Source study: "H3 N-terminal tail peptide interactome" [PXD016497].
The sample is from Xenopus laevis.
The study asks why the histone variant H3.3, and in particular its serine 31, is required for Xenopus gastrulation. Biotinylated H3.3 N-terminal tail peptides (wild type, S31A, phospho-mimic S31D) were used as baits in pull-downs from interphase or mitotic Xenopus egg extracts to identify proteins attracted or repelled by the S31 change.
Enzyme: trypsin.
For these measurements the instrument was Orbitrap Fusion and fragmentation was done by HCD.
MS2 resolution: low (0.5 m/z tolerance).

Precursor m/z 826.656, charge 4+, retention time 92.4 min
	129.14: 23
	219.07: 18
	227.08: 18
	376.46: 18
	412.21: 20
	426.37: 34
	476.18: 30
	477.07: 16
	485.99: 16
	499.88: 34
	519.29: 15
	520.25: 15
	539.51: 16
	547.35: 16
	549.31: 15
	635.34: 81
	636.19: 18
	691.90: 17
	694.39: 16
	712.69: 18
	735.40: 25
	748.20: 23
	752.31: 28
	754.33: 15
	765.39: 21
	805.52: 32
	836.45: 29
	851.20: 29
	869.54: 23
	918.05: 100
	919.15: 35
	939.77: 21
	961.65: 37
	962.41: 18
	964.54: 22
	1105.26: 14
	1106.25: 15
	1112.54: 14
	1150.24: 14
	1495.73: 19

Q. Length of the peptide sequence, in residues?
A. 30 amino acid residues.

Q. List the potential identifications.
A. SQDHFHVFVGDLSPEISTDDIKAAFAPFGR (firm, 99%)

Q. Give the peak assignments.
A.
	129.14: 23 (unknown)
	219.07: 18 (unknown)
	227.08: 18 (unknown)
	376.46: 18 (unknown)
	412.21: 20 (unknown)
	426.37: 34 (b7 2+)
	476.18: 30 (y4)
	477.07: 16 (unknown)
	485.99: 16 (unknown)
	499.88: 34 (b8 2+)
	519.29: 15 (unknown)
	520.25: 15 (unknown)
	539.51: 16 (y10 2+)
	547.35: 16 (y5)
	549.31: 15 (b9 2+)
	635.34: 81 (b11 2+)
	636.19: 18 (unknown)
	691.90: 17 (b12 2+)
	694.39: 16 (y6)
	712.69: 18 (unknown)
	735.40: 25 (b13 2+)
	748.20: 23 (unknown)
	752.31: 28 (b6)
	754.33: 15 (unknown)
	765.39: 21 (y7)
	805.52: 32 (unknown)
	836.45: 29 (y8)
	851.20: 29 (unknown)
	869.54: 23 (y16 2+)
	918.05: 100 (y17 2+)
	919.15: 35 (unknown)
	939.77: 21 (unknown)
	961.65: 37 (y18 2+)
	962.41: 18 (unknown)
	964.54: 22 (y9)
	1105.26: 14 (b20-H2O 2+)
	1106.25: 15 (unknown)
	1112.54: 14 (unknown)
	1150.24: 14 (unknown)
	1495.73: 19 (y14)

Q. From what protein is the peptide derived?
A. RRM domain-containing protein (XELAEV_18020360mg, A0A974HQY0), residues 151 to 180 (other genes whose proteins hold it: 2).